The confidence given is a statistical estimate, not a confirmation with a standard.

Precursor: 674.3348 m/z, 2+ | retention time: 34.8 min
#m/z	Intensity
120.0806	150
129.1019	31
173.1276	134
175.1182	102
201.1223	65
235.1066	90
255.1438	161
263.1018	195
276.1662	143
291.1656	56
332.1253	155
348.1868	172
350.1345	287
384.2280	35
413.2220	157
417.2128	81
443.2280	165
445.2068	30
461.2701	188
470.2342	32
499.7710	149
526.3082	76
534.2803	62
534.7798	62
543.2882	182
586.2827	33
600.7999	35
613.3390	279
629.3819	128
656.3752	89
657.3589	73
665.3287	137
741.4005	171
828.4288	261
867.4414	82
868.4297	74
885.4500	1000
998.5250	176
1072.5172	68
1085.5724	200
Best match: FDSLGSQSLHTR, firm, 99%
PTMs: none; Molecular formula: C57H90N18O20; Error: -2.1 ppm; Intensity explained: 80%; Backbone bonds with an ion: 11 of 11; From protein: Rho guanine nucleotide exchange factor 7 (ARHGEF7, Q14155); Residues: 154-165; Protein's organism: Homo sapiens; Neutral mass: 1346.655 Da
Marked peaks:
immonium F 120.0806
int(SL-CO) 173.1276
y1 175.1182
int(SL) 201.1223
a2 235.1066
b2 263.1018
y2 276.1662
b3-H2O 332.1253
b3 350.1345
y3 413.2220
y8^2 443.2280
b4-H2O 445.2068
y9^2 499.7710
y4 526.3082
y10-H2O^2 534.2803
y10-NH3^2 534.7798
y10^2 543.2882
y11^2 600.7999
y5 613.3390
prec-H2O^2 665.3287
y6 741.4005
y7 828.4288
y8-H2O 867.4414
y8-NH3 868.4297
y8 885.4500
y9 998.5250
y10 1085.5724

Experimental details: Sample organism: Homo sapiens. Fragment ions were generated by HCD.